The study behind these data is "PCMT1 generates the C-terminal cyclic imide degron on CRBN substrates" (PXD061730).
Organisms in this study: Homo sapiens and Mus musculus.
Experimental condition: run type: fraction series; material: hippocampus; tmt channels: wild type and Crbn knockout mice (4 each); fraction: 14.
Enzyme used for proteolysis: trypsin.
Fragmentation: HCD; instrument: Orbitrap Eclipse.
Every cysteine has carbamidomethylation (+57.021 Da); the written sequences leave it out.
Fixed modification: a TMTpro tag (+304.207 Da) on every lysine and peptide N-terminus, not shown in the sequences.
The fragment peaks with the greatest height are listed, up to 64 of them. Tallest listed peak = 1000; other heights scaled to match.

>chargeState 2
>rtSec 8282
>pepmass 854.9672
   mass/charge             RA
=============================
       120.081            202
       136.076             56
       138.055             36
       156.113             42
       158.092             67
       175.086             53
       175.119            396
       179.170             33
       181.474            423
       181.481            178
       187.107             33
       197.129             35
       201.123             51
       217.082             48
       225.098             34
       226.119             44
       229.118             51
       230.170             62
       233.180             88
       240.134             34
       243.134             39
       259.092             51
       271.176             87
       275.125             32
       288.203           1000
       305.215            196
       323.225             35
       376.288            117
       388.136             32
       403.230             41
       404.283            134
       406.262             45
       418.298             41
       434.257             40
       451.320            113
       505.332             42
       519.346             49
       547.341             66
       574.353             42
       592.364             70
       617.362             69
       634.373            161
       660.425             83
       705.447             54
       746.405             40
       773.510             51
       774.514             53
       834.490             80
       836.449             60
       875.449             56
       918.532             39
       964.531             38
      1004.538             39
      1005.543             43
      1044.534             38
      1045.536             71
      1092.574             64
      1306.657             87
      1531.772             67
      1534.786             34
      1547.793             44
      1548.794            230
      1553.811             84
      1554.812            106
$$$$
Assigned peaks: 175.119 [y1], 288.203 [y2], 403.230 [y3], 617.362 [y5], 746.405 [y6], 875.449 [y7], 404.283 [b1], 505.332 [b2], 592.364 [b3], 705.447 [b4], 834.490 [b5], 1092.574 [b7], 158.092 [y1-NH3], 271.176 [y2-NH3], 574.353 [b3-H2O], 376.288 [a1], 388.136 [internal EEE], 305.215 [cleaved tag]
What it could be: {"VTSLEEELTDLR": "secure"}
Formula: C67[13C]7H126N16[15N]2O27
Intensity explained: 44%
Cleavages seen: 10 of 11
Precursor neutral mass: 1707.920 Da
Order taken from the database: L8-T9